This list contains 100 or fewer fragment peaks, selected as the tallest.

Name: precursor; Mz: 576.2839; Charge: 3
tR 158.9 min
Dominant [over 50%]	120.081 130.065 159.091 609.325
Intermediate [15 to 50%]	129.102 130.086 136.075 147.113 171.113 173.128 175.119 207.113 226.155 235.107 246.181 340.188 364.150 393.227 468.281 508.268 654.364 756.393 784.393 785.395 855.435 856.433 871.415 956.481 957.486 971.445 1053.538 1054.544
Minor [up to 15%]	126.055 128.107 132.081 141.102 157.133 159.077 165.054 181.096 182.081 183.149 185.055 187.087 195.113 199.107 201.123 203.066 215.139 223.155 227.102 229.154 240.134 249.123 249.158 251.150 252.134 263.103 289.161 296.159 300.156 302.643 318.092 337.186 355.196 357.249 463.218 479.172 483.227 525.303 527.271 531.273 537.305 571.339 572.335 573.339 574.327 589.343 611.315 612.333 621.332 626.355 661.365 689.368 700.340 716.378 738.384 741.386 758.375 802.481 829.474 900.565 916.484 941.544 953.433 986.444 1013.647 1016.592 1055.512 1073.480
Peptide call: KPELWSDDFTDFVK, probability 0.70; KPELWSDN[+0.9840]FTDFVK, probability 0.20
The fragments do not clearly separate these candidates.
Precursor neutral mass: 1725.830 Da
Peak assignments (best match): 120.08 [immonium F], 129.10 [y1-H2O], 130.09 [y1-NH3], 147.11 [y1], 159.09 [immonium W], 226.16 [b2], 229.15 [y2-NH3], 246.18 [y2], 296.16 [y5-H2O++], 318.09 [SDD internal], 337.19 [b3-H2O], 340.19 [PEL internal], 355.20 [b3], 364.15 [DFT internal], 463.22 [TDFV internal], 468.28 [b4], 508.27 [y4], 609.33 [y5], 654.36 [b5], 738.38 [y6-H2O], 741.39 [b6], 756.39 [y6], 871.42 [y7], 953.43 [b8-H2O], 971.45 [b8], 986.44 [y8], 1073.48 [y9]

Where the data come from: The sample was prepared from Homo sapiens. Conditions of this sample: strain: OVISE; material: cultured cells; genotype: ARID1A mutant with tet-inducible wild-type ARID1A; treatment: doxycycline (ARID1A induction); dose: 1 µg/ml; time: 96 h; medium: RPMI 1640 with 10% fetal calf serum. Digest: trypsin. Frag. method: HCD.